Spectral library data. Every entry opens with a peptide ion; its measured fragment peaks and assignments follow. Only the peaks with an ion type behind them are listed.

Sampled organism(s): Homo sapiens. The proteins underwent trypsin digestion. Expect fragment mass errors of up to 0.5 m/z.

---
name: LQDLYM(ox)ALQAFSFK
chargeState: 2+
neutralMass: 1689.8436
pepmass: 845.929
productMz: [357.21,381.28,470.14,599.46,727.45,789.71,911.82,964.53,1058.72,1092.57,1203.50,1221.67,1310.56,1335.01]
height: [35,90,46,69,34,33,27,43,87,52,28,100,69,55]
ion: ["b3","y3","b4","y5","y6","y13²⁺","y8","b8","y9","b9","y10-H2O","y10","b11","y11"]
Assignment confidence: high, 99%

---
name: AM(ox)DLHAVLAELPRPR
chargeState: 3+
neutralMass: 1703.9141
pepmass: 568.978
productMz: [319.67,334.15,428.39,458.07,496.59,561.52,630.12,744.25]
height: [34,10,9,17,27,56,96,100]
ion: ["y5²⁺","b3","y3","y12³⁺","y13³⁺","y10²⁺","y11²⁺","y13²⁺"]
Assignment confidence: high, 99%